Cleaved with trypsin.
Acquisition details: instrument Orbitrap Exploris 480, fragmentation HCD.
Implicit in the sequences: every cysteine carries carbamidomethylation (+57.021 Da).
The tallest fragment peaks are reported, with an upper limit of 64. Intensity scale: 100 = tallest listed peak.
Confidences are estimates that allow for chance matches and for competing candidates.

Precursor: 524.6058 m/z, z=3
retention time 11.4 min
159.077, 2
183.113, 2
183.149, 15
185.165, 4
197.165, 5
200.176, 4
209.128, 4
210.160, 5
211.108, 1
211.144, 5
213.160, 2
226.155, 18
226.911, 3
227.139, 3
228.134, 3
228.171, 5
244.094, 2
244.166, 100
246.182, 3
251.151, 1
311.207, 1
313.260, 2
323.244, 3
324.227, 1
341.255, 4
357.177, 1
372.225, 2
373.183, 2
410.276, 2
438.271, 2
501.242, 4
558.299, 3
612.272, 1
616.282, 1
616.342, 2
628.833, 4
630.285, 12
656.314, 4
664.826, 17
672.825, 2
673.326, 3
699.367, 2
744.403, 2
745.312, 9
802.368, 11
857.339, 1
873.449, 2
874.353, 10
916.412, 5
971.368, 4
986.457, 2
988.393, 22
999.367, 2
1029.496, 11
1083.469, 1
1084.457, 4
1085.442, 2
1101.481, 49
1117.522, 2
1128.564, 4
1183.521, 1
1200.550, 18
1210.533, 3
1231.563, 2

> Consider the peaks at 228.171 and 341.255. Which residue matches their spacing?
Taking the difference yields 113.084, in agreement with leucine or isoleucine (L/I), residue mass 113.084.

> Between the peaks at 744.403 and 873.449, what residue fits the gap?
Gap 129.046: glutamate (E), residue mass 129.043.

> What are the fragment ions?
y2 (244.166), y2-H2O (226.155), b11^2 (664.826), b2-H2O (210.160), b2-NH3 (211.144), b2 (228.171), a2 (200.176), internal QTRD (501.242), b3 (341.255), b11-NH3^2 (656.314), b3-H2O (323.244), y2-NH3 (227.139), a3 (313.260), y5 (616.342), y10 (1231.563), y7 (873.449), internal TRD (373.183), y9 (1117.522), b4-NH3 (438.271), b6 (699.367), y6 (744.403), y11^2 (672.825), y10^2 (616.282), b3-NH3 (324.227), internal LNE (357.177)

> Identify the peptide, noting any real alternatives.
KVLNEDEQTRDPK, secure, 99%

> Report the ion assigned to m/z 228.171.
The annotation at m/z 228.171 is b2, which stands for the first 2 residues (KV), charge 1+.

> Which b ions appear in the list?
b2, b3, b6 and b11.

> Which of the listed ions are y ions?
y2, y5, y6, y7, y9, y10 and y11.

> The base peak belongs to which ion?
m/z 244.166 is due to y2, that is, the last 2 residues (PK), charge 1+.